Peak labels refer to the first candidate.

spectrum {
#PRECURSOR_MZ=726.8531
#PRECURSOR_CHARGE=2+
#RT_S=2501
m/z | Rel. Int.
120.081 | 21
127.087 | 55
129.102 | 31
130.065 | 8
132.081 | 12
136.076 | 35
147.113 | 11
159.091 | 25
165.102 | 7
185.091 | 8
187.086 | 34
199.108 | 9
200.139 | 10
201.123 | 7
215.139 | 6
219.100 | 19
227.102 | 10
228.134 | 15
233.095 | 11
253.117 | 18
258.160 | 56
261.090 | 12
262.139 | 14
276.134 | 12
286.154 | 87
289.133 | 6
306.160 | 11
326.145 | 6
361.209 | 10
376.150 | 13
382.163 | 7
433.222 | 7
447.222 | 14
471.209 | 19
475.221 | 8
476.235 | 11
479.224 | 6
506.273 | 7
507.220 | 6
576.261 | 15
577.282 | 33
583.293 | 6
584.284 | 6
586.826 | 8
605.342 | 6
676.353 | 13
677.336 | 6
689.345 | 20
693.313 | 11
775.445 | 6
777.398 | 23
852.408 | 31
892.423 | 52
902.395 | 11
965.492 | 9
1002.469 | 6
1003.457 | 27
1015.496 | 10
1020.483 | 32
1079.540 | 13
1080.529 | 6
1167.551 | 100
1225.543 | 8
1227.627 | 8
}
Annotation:
120.081  Imm-F
129.102  y1-H2O
147.113  y1
159.091  Imm-W
201.123  int TV
258.160  a2
262.139  y2
276.134  int FQ
286.154  b2
361.209  y3
433.222  b3
476.235  y4
577.282  y5
584.284  y10(2+)
676.353  y6
777.398  y7
892.423  y8
1002.469  y9-H2O
1003.457  y9-NH3
1020.483  y9
1167.551  y10
Likeliest peptide: VWFQDTVTDVDK, very high, 99%
Modified residues: none; Chemical formula: C66H97N15O22; Precursor error: -1.1 ppm; Bonds covered: 10 of 11; Source protein: GPI-anchor transamidase component PIGT (PIGT, Q969N2); Organism: Homo sapiens

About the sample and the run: The sample under study is from Homo sapiens. Method used for fragmentation: HCD.